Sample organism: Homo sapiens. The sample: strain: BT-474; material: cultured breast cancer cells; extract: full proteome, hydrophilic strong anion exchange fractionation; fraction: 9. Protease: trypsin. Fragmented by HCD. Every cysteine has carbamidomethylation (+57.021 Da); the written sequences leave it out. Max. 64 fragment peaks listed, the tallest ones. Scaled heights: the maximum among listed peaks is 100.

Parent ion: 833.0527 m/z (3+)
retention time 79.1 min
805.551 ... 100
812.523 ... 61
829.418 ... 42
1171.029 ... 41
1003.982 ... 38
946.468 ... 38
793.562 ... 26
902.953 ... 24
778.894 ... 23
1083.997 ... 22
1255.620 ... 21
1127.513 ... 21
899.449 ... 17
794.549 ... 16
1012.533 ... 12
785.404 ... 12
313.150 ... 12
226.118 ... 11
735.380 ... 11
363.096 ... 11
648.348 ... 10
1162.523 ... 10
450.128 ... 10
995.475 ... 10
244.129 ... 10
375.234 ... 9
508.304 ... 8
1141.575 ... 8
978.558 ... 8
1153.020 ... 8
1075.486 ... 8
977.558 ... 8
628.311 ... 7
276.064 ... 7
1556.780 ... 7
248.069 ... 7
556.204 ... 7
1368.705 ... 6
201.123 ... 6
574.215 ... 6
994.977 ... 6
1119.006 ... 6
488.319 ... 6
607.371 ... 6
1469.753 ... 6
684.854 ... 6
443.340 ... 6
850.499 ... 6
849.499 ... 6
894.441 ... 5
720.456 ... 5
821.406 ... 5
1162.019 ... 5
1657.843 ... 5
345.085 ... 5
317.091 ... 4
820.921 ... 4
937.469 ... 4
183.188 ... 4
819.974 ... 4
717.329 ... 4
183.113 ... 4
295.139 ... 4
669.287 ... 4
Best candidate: (+43.01)-LSSCDSFTSTINELNHCLSLR
Confidence: 99%
Molecular formula: C102H165N31O38S2 | Calculated mass: 2496.1373 Da | Mass error: -0.4 ppm | Share of listed intensity explained: 64% | Measured neutral mass: 2496.136 Da
Peak assignments:
183.11  int LS-H2O
201.12  int LS
226.12  b2-H2O
244.13  b2
248.07  int SC
276.06  int CD
313.15  b3-H2O
345.09  int SCD-H2O
363.10  int SCD
375.23  y3
450.13  int SSCD
488.32  y4
628.31  y10^2+
648.35  y5
684.85  y11^2+
735.38  y12^2+
778.89  y13^2+
785.40  y6
829.42  y14^2+
894.44  y15-NH3^2+
899.45  y7
902.95  y15^2+
937.47  y16-H2O^2+
946.47  y16^2+
994.98  y17-H2O^2+
995.48  y17-NH3^2+
1003.98  y17^2+
1012.53  y8
1075.49  y18-NH3^2+
1084.00  y18^2+
1119.01  y19-NH3^2+
1127.51  y19^2+
1141.58  y9
1153.02  b20-H2O^2+
1162.02  b20^2+
1162.52  y20-NH3^2+
1171.03  y20^2+
1255.62  y10
1368.71  y11
1469.75  y12
1556.78  y13
1657.84  y14